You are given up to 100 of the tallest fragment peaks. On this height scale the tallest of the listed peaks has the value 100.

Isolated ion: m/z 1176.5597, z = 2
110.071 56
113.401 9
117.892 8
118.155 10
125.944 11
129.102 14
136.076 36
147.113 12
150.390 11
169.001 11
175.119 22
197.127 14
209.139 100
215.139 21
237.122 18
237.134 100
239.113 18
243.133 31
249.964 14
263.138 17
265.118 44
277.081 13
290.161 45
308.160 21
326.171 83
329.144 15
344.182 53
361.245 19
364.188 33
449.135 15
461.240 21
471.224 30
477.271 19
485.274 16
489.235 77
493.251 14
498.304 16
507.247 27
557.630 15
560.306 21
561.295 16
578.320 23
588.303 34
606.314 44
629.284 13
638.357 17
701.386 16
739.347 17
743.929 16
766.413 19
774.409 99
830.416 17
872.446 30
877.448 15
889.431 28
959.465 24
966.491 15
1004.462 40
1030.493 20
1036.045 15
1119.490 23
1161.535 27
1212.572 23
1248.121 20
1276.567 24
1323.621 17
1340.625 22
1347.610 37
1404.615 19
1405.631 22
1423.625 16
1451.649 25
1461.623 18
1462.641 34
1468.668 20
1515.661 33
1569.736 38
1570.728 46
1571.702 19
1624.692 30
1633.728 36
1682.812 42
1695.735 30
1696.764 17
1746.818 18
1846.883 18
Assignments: 326.171 b3-H2O; 489.235 b4-H2O; 110.071 imm. H; 344.182 b3; 1570.728 y14-CH4SO M+1; 606.314 b5; 1682.812 y15-CH4SO; 1569.736 y14-CH4SO; 1633.728 y14; 136.076 imm. Y; 588.303 b5-H2O; 364.188 internal TYV; 1515.661 y13-NH3; 243.133 b2; 1161.535 y10; 507.247 b4; 959.465 y8; 1276.567 y11; 578.320 a5; 1212.572 y11-CH4SO; 1340.625 y12-CH4SO; 215.139 a2; 1030.493 y9; 361.245 y3; 1404.615 y12; 477.271 internal LTYV; 1746.818 y15; 830.416 y7; 701.386 b6-H2O; 498.304 y4; 329.144 internal AEQ; 129.102 y1-H2O; 147.113 y1
First choice: ELTYVLTQQDMAEQGM[Oxidation]HTIK
Reliability: confident
Mods: oxidation on M16
Calculated mass: 2351.1137 Da
Matched intensity: 44%
Bonds covered: 14 of 19
Source protein: 2,3-bisphosphoglycerate-independent phosphoglycerate mutase (gpmI, A0A2D3NC18)
Order not shown by the fragments: E1-L2, T7-Q8, Q14-M16, T18-I19
Likely interfering peptide: HVAGQYAYDNLDDDGEAQTLR/2 at m/z 1176.03, with 175.119 y1; 237.134 b2; 493.251 b5; 774.409 y7; 1004.462 y9; 1119.490 b10

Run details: Sample organism: Prevotella intermedia ATCC 25611 = DSM 20706. The sample was digested using trypsin. Acquisition was done on Orbitrap Fusion Lumos.